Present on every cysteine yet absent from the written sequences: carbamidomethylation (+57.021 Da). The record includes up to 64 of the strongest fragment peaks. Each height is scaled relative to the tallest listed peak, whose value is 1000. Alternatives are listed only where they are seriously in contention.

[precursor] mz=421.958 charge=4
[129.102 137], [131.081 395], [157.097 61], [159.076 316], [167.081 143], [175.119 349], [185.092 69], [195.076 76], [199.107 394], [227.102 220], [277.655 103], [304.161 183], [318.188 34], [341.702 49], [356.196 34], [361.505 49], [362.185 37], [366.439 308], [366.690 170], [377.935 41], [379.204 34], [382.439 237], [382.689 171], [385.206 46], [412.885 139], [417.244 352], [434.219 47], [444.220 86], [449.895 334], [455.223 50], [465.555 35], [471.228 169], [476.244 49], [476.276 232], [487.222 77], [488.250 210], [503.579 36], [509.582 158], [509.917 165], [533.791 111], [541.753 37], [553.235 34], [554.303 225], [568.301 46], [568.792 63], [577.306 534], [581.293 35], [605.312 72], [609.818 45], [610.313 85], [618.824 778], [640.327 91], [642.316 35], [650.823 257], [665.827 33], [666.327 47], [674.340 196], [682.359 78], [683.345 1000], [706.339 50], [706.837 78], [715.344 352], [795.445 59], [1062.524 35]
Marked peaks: 683.35 [y_11-CH4SO++] | 618.82 [y_10-CH4SO++] | 577.31 [y_9++] | 131.08 [a_2] | 199.11 [internal PE-CO] | 417.24 [y_3] | 715.34 [y_11++] | 175.12 [y_1] | 159.08 [b_2] | 650.82 [y_10++] | 382.44 [y_12++++] | 476.28 [y_7++] | 554.30 [y_4] | 227.10 [internal PE] | 304.16 [y_2] | 382.69 [y_12++++ isotope] | 509.92 [y_12+++ isotope] | 509.58 [y_12+++] | 167.08 [internal SP-H2O] | 533.79 [y_8++] | 277.66 [y_4++] | 682.36 [y_5] | 706.84 [y_11-NH3++] | 185.09 [internal SP] | 568.79 [y_9-NH3++] | 157.10 [internal SP-CO] | 795.45 [y_6] | 706.34 [y_11-H2O++] | 434.22 [y_10+++] | 385.21 [y_9+++] | 568.30 [y_9-H2O++] | 642.32 [y_10-NH3++] | 356.20 [y_8+++]
Possible identities:
1. ASPEM(ox)SDRIQHLER	99%
Elemental formula: C68H113N23O25S | Bond coverage: 12 of 13 | From protein: ELKS/Rab6-interacting/CAST family member 1 (ERC1, Q8IUD2) | Protein's organism: Homo sapiens | Observed mass: 1683.803 Da

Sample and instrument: The biological source of the sample is Homo sapiens. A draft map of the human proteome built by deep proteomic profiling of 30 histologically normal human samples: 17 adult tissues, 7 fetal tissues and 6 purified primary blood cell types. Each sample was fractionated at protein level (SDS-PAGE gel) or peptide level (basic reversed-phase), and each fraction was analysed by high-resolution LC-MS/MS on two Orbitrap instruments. Conditions of this sample: clinical group: histologically normal; time: fetal; material: testis; extract: basic reversed-phase peptide fractionation; method: basic reversed-phase fractionation, LTQ Orbitrap Elite; fraction: 29. Enzyme used for proteolysis: trypsin. Fragmentation by HCD.